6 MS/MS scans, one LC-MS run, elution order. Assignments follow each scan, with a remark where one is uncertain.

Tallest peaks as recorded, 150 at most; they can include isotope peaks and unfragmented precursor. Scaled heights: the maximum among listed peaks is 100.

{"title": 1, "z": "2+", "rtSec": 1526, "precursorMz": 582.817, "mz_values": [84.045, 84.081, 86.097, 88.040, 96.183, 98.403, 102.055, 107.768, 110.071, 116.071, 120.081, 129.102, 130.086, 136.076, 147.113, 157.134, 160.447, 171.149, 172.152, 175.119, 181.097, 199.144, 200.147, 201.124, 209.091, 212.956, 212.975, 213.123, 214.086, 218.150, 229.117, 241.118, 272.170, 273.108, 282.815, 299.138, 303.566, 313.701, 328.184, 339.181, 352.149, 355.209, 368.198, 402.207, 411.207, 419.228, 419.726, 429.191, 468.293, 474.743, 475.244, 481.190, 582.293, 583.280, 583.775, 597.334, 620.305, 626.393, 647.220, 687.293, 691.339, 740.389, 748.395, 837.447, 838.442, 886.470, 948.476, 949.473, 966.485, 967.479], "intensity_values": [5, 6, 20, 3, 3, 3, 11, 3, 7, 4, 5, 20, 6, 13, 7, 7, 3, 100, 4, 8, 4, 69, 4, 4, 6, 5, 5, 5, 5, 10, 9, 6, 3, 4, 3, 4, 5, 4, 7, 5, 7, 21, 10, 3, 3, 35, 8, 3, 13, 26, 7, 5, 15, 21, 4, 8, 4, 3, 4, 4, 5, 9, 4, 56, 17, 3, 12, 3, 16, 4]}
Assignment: VVEPE(me)EIHAK
Probability: 85%
Share of listed intensity explained: 71%; Bond coverage: 8 of 9; From protein: Methanethiol oxidase (SELENBP1, Q2KJ32); Protein positions: 121-130; Organism: Bos taurus; Neutral mass: 1163.619 Da; Order taken from the database: none
Explained peaks: 171.149: a2, 199.144: b2, 837.447: y7, 419.228: y7(2+), 474.743: y8-H2O(2+), 355.209: y3, 86.097: imm(L/I), 129.102: y1-H2O, 966.485: y8, 468.293: y4, 948.476: y8-H2O, 102.055: imm(E), 218.150: y2, 740.389: y6, 229.117: int VE, 597.334: y5, 419.726: y7(2+) M+1, 475.244: y8-H2O(2+) M+1, 147.113: y1, 110.071: imm(H), 328.184: b3, 130.086: y1-NH3, 241.118: int PE(me), 84.081: imm(K-NH3), 84.045: imm(E-H2O), 213.123: int PE(me)-CO, 691.339: int PE(me)EIHA, 620.305: int PE(me)EIH, 273.108: int E(me)E, 201.124: y2-NH3, 172.152: a2 M+1, 200.147: b2 M+1, 949.473: y8-H2O M+1

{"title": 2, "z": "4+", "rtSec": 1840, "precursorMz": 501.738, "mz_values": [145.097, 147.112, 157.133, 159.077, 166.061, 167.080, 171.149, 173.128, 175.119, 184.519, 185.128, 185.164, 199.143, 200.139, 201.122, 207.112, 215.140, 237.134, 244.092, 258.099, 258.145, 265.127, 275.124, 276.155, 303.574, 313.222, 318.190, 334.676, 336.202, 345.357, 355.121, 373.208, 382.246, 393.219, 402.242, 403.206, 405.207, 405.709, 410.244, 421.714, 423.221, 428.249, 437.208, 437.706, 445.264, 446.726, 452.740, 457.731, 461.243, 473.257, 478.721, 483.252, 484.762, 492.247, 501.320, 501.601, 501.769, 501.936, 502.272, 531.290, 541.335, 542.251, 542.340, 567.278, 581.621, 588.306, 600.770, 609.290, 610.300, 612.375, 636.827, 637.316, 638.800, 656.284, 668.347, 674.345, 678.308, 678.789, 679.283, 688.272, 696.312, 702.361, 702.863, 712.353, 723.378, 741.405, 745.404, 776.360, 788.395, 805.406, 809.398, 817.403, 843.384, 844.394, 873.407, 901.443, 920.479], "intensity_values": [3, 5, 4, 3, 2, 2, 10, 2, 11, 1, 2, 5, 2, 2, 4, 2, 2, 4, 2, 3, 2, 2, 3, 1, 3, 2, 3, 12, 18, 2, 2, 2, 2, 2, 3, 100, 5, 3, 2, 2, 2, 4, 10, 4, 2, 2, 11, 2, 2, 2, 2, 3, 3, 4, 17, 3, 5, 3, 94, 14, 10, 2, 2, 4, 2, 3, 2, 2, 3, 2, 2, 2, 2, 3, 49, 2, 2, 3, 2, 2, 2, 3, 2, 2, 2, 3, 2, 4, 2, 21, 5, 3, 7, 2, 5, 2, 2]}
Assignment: not identified
Neutral mass: 2002.923 Da

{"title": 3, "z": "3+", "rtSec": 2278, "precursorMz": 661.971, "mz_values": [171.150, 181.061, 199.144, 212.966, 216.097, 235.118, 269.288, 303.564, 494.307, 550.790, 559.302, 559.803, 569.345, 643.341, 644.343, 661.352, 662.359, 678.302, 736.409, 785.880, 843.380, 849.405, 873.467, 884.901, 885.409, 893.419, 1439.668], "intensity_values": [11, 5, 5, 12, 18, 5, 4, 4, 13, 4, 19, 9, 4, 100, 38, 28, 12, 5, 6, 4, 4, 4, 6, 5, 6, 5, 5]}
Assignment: SQANLDSC(triox)PFHNQPHLK
Probability: 40%
Neutral mass: 1982.891 Da
Explained peaks: 559.302: y9(2+), 216.097: b2, 494.307: y4, 559.803: y9(2+) M+1, 736.409: y6, 885.409: y15(2+) M+1, 873.467: y7, 884.901: y15(2+), 678.302: y11(2+), 550.790: y9-NH3(2+)

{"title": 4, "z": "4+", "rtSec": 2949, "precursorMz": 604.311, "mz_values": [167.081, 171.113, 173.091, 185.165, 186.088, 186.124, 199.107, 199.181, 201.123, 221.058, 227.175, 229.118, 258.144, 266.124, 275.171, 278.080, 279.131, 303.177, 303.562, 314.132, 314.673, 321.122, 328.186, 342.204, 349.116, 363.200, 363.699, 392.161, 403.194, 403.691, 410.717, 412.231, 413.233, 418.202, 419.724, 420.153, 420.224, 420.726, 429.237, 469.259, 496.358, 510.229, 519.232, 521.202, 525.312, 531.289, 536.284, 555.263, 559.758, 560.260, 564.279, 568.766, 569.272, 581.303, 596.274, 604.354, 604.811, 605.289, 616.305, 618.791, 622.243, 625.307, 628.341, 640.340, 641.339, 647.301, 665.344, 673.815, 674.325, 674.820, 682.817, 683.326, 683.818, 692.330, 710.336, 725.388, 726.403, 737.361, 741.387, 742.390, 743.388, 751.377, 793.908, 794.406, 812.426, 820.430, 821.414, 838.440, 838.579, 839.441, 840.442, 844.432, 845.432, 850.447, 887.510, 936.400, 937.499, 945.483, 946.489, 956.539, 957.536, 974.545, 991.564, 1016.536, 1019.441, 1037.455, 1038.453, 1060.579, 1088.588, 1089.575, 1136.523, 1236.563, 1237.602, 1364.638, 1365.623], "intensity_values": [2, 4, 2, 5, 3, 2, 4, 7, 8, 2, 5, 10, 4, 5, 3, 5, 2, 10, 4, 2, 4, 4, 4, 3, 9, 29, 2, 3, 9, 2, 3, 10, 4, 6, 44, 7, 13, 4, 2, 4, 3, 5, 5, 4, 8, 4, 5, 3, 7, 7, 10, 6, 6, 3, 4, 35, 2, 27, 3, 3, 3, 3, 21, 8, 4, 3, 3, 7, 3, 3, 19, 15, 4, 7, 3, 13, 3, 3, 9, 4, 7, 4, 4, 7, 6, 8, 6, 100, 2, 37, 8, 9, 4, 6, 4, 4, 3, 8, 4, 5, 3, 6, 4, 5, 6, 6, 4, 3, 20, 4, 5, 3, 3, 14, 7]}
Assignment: AGGM(diox)ATTGKETVLDIVPTDIHQK
Probability: 90%
Share of listed intensity explained: 57%; Bond coverage: 17 of 22; From protein: Fructose-1,6-bisphosphatase 1 (FBP1, Q3SZB7); Protein positions: 292-314; Organism: Bos taurus; Neutral mass: 2413.215 Da; Order taken from the database: A1-G3, G8-E10, Q22-K23
Explained peaks: 838.440: y7, 419.724: y7(2+), 839.441: y7 M+1, 682.817: b14(2+), 1364.638: b14, 420.224: y7(2+) M+1, 412.231: y3, 229.118: int LD, 564.279: int PTDIH, 741.387: y6, 349.116: b4, 840.442: y7 M+2, 525.312: y4, 820.430: y7-H2O, 640.340: y5, 201.123: int TV, 420.153: b5, 673.815: b14-H2O(2+), 559.758: b12-H2O(2+), 692.330: int PTDIHQ, 560.260: b12-H2O(2+) M+1, 1037.455: b11, 821.414: y7-NH3, 1019.441: b11-H2O, 569.272: b12(2+) M+1, 568.766: b12(2+), 510.229: b11-H2O(2+), 1136.523: b12, 278.080: int GGM(diox), 519.232: b11(2+), 266.124: int HQ, 641.339: y5 M+1, 420.726: y7(2+) M+2, 258.144: y2-NH3, 469.259: y8(2+), 742.390: y6 M+1, 321.122: a4, 328.186: int VLD, 1038.453: b11 M+1, 936.400: b10, 171.113: int PT-CO, 413.233: y3 M+1, 521.202: b6, 199.107: int PT, 342.204: int LDI, 392.161: a5, 937.499: y8, 186.088: b3, 275.171: y2, 410.717: y7-H2O(2+), 622.243: b7, 616.305: b13-H2O(2+), 625.307: b13(2+), 221.058: int GM(diox), 186.124: int GK, 314.132: int PTD, 173.091: int AT

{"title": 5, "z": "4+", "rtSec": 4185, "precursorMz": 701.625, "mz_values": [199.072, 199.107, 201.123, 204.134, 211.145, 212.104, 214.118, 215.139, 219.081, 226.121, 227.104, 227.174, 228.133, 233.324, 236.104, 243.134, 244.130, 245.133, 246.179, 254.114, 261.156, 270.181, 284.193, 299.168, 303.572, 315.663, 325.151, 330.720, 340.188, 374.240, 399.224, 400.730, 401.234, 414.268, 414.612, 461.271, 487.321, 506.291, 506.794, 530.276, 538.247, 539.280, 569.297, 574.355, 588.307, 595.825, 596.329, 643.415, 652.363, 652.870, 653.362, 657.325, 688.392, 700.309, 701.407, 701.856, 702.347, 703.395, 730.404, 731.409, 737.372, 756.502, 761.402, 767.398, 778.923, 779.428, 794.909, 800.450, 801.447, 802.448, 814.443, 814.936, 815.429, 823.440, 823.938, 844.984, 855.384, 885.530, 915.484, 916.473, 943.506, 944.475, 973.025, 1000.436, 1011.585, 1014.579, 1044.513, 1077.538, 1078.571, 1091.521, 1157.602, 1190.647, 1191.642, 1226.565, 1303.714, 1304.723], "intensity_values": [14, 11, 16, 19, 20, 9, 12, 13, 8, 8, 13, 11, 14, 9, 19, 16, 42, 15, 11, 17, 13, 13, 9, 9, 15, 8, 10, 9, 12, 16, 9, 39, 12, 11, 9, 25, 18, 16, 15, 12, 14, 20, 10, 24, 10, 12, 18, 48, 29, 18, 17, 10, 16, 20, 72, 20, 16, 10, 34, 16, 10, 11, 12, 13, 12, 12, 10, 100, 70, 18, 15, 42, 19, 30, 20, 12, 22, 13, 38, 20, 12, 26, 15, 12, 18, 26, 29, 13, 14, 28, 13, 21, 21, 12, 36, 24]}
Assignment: KKFDLESASAILPSSALEDPELGSLGK at M+1
Probability: 90%
Share of listed intensity explained: 42%; Bond coverage: 11 of 26; From protein: Rab11 family-interacting protein 5 (RAB11FIP5, E1BNE5); Protein positions: 201-227; Organism: Bos taurus; Neutral mass: 2802.471 Da (M+1 peak); Order taken from the database: K1-A10, P13-A16, G23-L25, G26-K27
Explained peaks: 800.450: y8, 801.447: y8 M+1, 814.936: b16-NH3(2+), 400.730: y8(2+), 915.484: y9, 1303.714: b12, 823.440: b16(2+), 652.363: b12(2+), 1044.513: y10, 461.271: y5, 1304.723: b12 M+1, 574.355: y6, 1191.642: b11 M+1, 1190.647: b11, 823.938: b16(2+) M+1, 539.280: b10(2+), 204.134: y2, 652.870: b12(2+) M+1, 802.448: y8 M+2, 596.329: b11(2+) M+1, 814.443: b16-H2O(2+), 1157.602: y11, 1077.538: b10, 401.234: y8(2+) M+1, 340.188: int PEL, 530.276: b10-H2O(2+), 595.825: b11(2+), 778.923: b15-H2O(2+), 779.428: b15-H2O(2+) M+1, 703.395: y7

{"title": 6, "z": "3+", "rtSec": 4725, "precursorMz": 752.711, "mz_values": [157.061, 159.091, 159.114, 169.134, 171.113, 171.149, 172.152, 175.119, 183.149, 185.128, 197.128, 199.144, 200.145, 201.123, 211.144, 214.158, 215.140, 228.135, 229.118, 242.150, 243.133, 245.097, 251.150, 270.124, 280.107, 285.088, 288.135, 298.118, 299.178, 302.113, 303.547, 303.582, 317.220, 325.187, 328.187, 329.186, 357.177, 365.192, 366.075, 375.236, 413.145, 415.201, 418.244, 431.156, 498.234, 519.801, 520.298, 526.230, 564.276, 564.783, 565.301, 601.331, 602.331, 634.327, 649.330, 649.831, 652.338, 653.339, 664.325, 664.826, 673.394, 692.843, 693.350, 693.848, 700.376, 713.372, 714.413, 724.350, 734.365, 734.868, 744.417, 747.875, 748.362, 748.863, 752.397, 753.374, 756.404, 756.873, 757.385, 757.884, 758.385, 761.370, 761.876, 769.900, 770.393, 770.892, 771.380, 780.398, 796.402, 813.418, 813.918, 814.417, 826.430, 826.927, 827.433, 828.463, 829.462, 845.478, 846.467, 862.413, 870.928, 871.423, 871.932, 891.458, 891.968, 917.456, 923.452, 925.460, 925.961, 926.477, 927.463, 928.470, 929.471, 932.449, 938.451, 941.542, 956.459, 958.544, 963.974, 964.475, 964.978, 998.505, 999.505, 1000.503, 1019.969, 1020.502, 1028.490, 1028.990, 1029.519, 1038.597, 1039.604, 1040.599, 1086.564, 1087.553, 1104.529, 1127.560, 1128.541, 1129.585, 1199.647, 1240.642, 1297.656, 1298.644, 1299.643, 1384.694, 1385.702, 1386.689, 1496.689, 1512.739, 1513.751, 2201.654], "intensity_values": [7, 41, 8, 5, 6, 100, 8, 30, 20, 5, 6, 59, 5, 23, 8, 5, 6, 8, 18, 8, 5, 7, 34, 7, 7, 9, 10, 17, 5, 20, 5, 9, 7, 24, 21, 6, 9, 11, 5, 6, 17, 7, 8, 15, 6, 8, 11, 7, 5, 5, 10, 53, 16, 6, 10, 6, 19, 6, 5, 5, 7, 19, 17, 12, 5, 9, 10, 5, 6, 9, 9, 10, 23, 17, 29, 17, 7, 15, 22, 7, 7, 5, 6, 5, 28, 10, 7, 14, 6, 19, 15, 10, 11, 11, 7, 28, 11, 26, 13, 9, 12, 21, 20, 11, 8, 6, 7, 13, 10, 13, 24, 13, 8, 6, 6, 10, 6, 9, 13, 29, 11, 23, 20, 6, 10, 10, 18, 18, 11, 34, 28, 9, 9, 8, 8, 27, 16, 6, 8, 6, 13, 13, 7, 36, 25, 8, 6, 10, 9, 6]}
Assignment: VVEWDIQSGLEAFQSFKDR at M+2
Probability: 99%
Share of listed intensity explained: 51%; Bond coverage: 16 of 18; From protein: CD58 molecule (CD58, A0AAA9S547); Protein positions: 140-158; Organism: Bos taurus; Neutral mass: 2255.111 Da (M+2 peak); Order taken from the database: K17-D18
Explained peaks: 171.149: a2, 199.144: b2, 159.091: imm(W), 1384.694: y12, 175.119: y1, 964.475: y16(2+) M+1, 1127.560: b10, 1385.702: y12 M+1, 927.463: y7, 998.505: y8, 201.123: int VE-CO, 748.362: y13-NH3(2+), 328.187: b3, 871.423: y15(2+) M+1, 871.932: y15(2+) M+2, 302.113: int WD, 999.505: y8 M+1, 813.418: y14(2+), 652.338: y5, 692.843: y12(2+), 1028.990: y17(2+) M+1, 1028.490: y17(2+), 229.118: int VE, 693.350: y12(2+) M+1, 748.863: y13-NH3(2+) M+1, 413.145: int EWD-H2O, 813.918: y14(2+) M+1, 431.156: int EWD, 756.873: y13(2+), 780.398: y6, 1297.656: y11, 928.470: y7 M+1, 963.974: y16(2+), 870.928: y15(2+), 693.848: y12(2+) M+2, 964.978: y16(2+) M+2, 649.330: y11(2+), 1019.969: y17-NH3(2+), 1512.739: y13, 565.301: y4, 814.417: y14(2+) M+2, 747.875: y13-H2O(2+), 862.413: y15-NH3(2+), 1513.751: y13 M+1, 357.177: int DIQ, 242.150: int IQ, 172.152: a2 M+1, 418.244: y3, 929.471: y7 M+2, 1000.503: y8 M+2, 634.327: y5-H2O, 171.113: int GL, 653.339: y5 M+1, 215.140: int LE-CO, 649.831: y11(2+) M+1, 1240.642: y10, 243.133: int LE, 564.276: y9(2+), 564.783: y9(2+) M+1

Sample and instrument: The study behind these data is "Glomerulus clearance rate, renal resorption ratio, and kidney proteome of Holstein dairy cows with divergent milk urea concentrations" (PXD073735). The sample analysed here came from Bos taurus. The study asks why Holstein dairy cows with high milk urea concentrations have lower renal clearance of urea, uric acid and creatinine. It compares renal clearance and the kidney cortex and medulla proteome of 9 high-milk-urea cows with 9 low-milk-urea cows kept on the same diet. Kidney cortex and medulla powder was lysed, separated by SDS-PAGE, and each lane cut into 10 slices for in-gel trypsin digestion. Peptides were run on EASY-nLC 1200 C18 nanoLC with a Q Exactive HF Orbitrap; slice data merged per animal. Cleavage enzyme: trypsin. Spectra were acquired on Q Exactive HF.